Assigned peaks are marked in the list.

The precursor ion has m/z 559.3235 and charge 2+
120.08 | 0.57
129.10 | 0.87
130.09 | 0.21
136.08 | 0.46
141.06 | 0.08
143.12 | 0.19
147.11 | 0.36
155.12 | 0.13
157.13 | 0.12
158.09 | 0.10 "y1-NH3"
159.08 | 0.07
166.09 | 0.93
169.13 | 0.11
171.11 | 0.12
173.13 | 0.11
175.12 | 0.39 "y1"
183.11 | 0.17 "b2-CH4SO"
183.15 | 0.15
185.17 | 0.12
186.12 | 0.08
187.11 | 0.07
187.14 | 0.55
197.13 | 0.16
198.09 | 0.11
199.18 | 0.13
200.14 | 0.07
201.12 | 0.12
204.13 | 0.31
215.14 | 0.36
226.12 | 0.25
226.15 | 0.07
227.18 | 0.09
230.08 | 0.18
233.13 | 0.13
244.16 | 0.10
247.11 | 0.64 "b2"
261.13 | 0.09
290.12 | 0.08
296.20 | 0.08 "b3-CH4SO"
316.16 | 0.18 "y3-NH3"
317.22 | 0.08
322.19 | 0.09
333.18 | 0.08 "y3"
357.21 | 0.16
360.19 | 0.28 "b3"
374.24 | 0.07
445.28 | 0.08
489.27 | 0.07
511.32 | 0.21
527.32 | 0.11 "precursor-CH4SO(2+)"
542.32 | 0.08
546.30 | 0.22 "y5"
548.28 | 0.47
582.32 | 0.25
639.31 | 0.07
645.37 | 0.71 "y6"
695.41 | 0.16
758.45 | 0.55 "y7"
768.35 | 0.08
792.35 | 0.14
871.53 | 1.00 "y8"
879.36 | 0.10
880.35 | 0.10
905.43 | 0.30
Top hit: VM[+15.9949]LIVNVASR
ID confidence: very high
Calculated monoisotopic mass: 1116.6325 Da
Error: -0.1 ppm
Matched intensity: 31%
Backbone bonds with an ion: 6 of 9
Neutral mass: 1116.632 Da
Residues whose order the peaks leave open: V1-M2, N6-V7, A8-S9

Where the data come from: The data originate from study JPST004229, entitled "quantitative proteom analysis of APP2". The sample is from Arabidopsis thaliana. Digestion: trypsin. The fragmentation method was HCD, and the measurements were made on Orbitrap Exploris 480.